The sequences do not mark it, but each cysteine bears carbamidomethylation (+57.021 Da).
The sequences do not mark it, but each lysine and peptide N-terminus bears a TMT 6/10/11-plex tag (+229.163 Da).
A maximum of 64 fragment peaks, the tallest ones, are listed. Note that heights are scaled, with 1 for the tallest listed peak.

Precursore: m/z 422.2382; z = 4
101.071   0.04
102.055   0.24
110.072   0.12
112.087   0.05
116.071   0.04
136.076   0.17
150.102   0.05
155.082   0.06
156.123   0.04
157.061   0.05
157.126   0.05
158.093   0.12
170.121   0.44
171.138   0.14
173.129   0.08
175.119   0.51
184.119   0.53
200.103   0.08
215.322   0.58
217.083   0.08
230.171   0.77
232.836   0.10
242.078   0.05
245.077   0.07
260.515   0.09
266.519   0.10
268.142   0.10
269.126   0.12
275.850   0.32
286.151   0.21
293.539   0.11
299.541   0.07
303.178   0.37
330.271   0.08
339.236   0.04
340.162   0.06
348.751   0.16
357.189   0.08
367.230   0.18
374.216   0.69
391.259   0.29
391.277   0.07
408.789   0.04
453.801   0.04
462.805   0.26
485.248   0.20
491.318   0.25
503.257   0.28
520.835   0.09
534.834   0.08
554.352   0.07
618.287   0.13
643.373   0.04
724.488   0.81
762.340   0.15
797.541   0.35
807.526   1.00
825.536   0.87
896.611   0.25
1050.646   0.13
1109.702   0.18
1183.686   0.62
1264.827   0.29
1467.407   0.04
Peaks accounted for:
175.119,y1 +R
303.178,y2 +Q
374.216,y3 +A
503.257,y4 +E
618.287,y5 +D
762.340,y7 +GS
367.230,b1 +H
184.119,b1^2
724.488,b2 +K
825.536,b3 +T
275.850,b3^3
462.805,b4^2 +V
491.318,b5^2 +G
534.834,b6^2 +S
1183.686,b7 +D
158.093,y1-NH3
286.151,y2-NH3
357.189,y3-NH3
485.248,y4-H2O
807.526,b3-H2O
453.801,b4-H2O^2
1050.646,b6-H2O
339.236,a1
797.541,a3
200.103,internal AQ
217.083,internal DE-CO
245.077,internal DE
101.071,immonium Q
102.055,immonium E
110.072,immonium H
112.087,immonium R-NH3
230.171,intact tag
Best match: HKTVGSDEAQR [very high, 99%]
PTMs: only the fixed ones
Chemical formula: C65[13C]8H122N20[15N]2O23
Mass error: -1.5 ppm
Intensity explained: 70%
Protein: Succinate dehydrogenase assembly factor 3, mitochondrial (SDHAF3, Q9NRP4)
Location: 42-52
Taxon: Homo sapiens

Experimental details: Sample from Homo sapiens. Sample conditions: strain: iPSC line with NKX2-1 GFP and SFTPC tdTomato reporters; material: iPSC-derived alveolar epithelial type 2 cells; genotype: doxycycline-inducible KRAS G12D in AAVS1; extract: whole proteome; tmt mix: doxycycline vs vehicle. The peptides result from digestion with trypsin. Instrument of acquisition: Q Exactive HF-X. Charge deconvolution was applied to those fragments whose charge was readable.